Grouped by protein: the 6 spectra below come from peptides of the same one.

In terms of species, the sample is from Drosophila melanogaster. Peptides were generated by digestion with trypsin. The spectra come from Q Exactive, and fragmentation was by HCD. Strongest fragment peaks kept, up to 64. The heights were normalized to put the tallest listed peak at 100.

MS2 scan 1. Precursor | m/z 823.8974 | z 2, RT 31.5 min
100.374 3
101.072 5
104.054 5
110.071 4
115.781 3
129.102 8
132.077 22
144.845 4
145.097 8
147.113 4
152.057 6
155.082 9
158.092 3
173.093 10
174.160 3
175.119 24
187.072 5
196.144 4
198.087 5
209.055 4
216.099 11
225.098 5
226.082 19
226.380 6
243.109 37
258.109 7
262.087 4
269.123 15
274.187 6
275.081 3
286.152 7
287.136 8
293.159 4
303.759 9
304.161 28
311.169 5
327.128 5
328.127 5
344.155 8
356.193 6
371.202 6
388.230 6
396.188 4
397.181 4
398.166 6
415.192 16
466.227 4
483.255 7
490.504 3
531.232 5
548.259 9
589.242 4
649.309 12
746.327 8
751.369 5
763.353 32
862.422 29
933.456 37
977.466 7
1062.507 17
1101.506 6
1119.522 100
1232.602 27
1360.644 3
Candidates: {"ATNQLGEAVNTC[Carbamidomethyl]NVR": "firm"}
Peak assignments:
ion	m/z
y10	1119.522
y8	933.456
int NQ	243.109
y6	763.353
y7	862.422
y11	1232.602
y1	175.119
y9	1062.507
b4	415.192
b3-H2O	269.123
y5	649.309
int TN	216.099
b2	173.093
y4	548.259
b2-H2O	155.082
int TNQ	344.155
b3	287.136
a2	145.097
y6-NH3	746.327
int GEA	258.109
y3	388.230
y3-NH3	371.202
b4-NH3	398.166
y10-H2O	1101.506
int NQL	356.193
y2	274.187
Imm-Q	101.072
int GE	187.072
y4-NH3	531.232
int TN-H2O	198.087
b4-H2O	397.181
int TC[Carbamidomethyl]	262.087
int C[Carbamidomethyl]N	275.081
y12	1360.644
y1-NH3	158.092

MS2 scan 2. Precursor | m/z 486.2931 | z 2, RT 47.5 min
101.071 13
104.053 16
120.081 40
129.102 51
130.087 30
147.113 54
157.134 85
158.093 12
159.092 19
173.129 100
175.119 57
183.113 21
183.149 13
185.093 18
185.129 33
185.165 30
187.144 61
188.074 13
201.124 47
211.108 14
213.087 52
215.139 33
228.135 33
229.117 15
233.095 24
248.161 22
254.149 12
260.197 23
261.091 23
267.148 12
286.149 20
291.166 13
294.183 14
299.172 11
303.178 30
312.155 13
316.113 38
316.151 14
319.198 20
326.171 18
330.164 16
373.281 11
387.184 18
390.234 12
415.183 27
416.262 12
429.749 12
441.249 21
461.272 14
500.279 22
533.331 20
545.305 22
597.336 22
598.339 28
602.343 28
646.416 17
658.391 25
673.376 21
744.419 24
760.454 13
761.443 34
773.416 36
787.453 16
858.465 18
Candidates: {"LPDITLATK": "firm"}
Peak assignments:
ion	m/z
y1	147.113
y1-H2O	129.102
y7	761.443
y1-NH3	130.087
y7-NH3	744.419
y2	248.161
y3	319.198
y5	533.331
b3	326.171
y6	646.416
a2	183.149
y8(2+)	429.749
Likely also present: SLDILEQR [z=2] - y1 175.119, b2 201.124, y2 303.178, b3 316.151, y4 545.305, y5 658.391, y6 773.416

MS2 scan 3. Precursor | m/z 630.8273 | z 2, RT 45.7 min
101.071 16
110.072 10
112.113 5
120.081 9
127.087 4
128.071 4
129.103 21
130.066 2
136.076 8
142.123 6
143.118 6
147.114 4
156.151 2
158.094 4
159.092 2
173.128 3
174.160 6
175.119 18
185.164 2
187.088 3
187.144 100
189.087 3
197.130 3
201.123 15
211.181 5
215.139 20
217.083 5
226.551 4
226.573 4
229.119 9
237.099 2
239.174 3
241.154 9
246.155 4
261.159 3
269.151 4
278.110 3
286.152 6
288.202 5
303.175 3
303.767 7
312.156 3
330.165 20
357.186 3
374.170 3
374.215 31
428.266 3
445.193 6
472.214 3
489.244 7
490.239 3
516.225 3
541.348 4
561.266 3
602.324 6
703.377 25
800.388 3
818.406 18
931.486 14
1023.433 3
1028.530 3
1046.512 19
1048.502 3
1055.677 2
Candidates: {"TLDLDTLDAQR": "firm"}
Peak assignments:
ion	m/z
a2	187.144
y3	374.215
y6	703.377
b3	330.165
b2	215.139
y9	1046.512
y1	175.119
y7	818.406
Imm-Q	101.071
int LD-CO	201.123
y8	931.486
int LD	229.119
y4	489.244
int DLDT	445.193
y2-NH3	286.152
y5	602.324
int DT	217.083
y1-NH3	158.094
b3-H2O	312.156
y2	303.175
b2-H2O	197.130
y4-NH3	472.214
int DT-CO	189.087
y3-NH3	357.186
y7-H2O	800.388

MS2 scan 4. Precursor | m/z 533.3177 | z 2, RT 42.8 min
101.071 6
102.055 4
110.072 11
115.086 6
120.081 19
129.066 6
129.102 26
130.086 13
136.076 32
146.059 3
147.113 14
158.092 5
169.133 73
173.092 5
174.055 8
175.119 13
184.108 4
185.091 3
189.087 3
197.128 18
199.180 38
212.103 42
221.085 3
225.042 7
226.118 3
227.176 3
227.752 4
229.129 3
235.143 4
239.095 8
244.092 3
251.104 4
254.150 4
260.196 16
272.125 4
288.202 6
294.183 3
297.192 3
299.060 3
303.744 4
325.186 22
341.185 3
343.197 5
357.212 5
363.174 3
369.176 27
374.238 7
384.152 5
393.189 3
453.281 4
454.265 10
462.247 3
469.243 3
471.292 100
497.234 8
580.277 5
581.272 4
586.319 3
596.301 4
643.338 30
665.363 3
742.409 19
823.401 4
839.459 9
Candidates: {"LIPVGDPNLK": "firm"}
Peak assignments:
ion	m/z
y4	471.292
a2	199.180
y6	643.338
int PVGD	369.176
y1-H2O	129.102
int PNL	325.186
y7	742.409
y2	260.196
y1	147.113
y1-NH3	130.086
y4-NH3	454.265
y8	839.459
y3	374.238
int GDPN	384.152
y3-NH3	357.212
y4-H2O	453.281
int PVG	254.150
int VGD	272.125
b2	227.176
y5	586.319

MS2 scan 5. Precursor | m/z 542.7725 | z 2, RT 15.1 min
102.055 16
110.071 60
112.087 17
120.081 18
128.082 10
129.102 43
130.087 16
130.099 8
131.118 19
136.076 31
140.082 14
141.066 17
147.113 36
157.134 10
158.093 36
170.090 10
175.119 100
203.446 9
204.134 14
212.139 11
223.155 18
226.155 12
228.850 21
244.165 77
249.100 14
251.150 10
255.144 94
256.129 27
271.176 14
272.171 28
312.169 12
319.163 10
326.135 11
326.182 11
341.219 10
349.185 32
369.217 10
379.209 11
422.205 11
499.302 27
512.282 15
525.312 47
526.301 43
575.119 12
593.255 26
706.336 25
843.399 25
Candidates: {"IQHLEDSSR": "firm"}
Peak assignments:
ion	m/z
y1	175.119
Imm-H	110.071
y1-NH3	158.093
y3	349.185
y5	593.255
y7	843.399
y6	706.336
Imm-R-NH3	112.087
Imm-E	102.055
y7(2+)	422.205
b3	379.209

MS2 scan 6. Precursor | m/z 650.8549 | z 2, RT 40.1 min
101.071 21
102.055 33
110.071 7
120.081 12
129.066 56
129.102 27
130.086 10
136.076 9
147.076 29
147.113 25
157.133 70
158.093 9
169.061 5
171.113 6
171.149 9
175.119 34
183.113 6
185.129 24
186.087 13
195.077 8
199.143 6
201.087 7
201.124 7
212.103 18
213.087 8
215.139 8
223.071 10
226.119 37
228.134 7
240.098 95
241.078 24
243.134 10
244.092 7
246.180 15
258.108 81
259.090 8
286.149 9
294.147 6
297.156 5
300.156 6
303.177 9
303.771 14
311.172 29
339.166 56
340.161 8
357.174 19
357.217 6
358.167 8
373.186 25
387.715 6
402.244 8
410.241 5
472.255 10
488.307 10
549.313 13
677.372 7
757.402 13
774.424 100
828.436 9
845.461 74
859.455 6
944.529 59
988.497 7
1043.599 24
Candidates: {"EQVVAPQFVQR": "firm"}
Peak assignments:
ion	m/z
y6	774.424
b2-H2O	240.098
b2	258.108
y7	845.461
y8	944.529
b3-H2O	339.166
int PQ	226.119
y1	175.119
a1	102.055
int PQF	373.186
y9	1043.599
b2-NH3	241.078
Imm-Q	101.071
b3	357.174
y4	549.313
y6-NH3	757.402
Imm-F	120.081
int PQFV	472.255
y2-NH3	286.149
y2	303.177
y1-NH3	158.093
y7-NH3	828.436
int VV-CO	171.149
y3	402.244
int QV	228.134
y5	677.372
int VV	199.143
int VA	171.113
y6(2+)	387.715
int APQ	297.156

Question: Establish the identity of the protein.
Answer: Titin (sls, Q9I7U4).